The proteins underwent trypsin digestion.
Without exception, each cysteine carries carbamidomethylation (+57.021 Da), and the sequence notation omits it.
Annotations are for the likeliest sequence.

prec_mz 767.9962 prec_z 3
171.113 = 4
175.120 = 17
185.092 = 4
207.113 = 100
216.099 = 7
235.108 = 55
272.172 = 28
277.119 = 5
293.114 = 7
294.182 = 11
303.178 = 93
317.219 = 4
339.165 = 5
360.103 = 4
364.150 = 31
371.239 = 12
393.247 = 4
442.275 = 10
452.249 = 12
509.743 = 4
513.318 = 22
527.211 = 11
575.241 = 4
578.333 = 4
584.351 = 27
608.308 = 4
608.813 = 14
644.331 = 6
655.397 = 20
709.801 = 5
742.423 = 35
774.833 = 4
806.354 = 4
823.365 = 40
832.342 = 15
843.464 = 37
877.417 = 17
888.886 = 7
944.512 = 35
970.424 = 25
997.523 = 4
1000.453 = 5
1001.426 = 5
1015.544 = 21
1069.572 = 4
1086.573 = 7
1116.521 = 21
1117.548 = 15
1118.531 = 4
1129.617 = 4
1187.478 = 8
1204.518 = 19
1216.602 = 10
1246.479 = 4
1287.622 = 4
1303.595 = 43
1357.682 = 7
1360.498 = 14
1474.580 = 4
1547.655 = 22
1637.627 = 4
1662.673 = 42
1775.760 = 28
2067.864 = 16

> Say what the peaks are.
175.12 = y_1 +R, 303.18 = y_2 +Q, 877.42 = y_7, 1204.52 = y_10 +PDD, 1303.60 = y_11 +V, 709.80 = y_12^2+ +D, 1547.66 = y_13 +E, 1662.67 = y_14 +D, 1775.76 = y_15 +L, 2067.86 = y_17 +EY, 235.11 = b_2 +SF, 364.15 = b_3 +E, 527.21 = b_4 +Y, 1187.48 = y_10-NH3, 207.11 = a_2, 277.12 = int(FE), 293.11 = int(EY), 360.10 = int(DED)

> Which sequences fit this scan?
{"SFEYLDEDVPDDSESRDQR": 0.99}
Probable co-eluting peptide: NTSASHGPAPPVVAATTSAAAAVPR/3 at m/z 767.74, with 216.10 = b_2, 272.17 = y_2, 371.24 = y_3, 442.28 = y_4, 513.32 = y_5, 584.35 = y_6, 742.42 = y_8, 823.37 = b_9, 843.46 = y_9, 944.51 = y_10, 1357.68 = b_15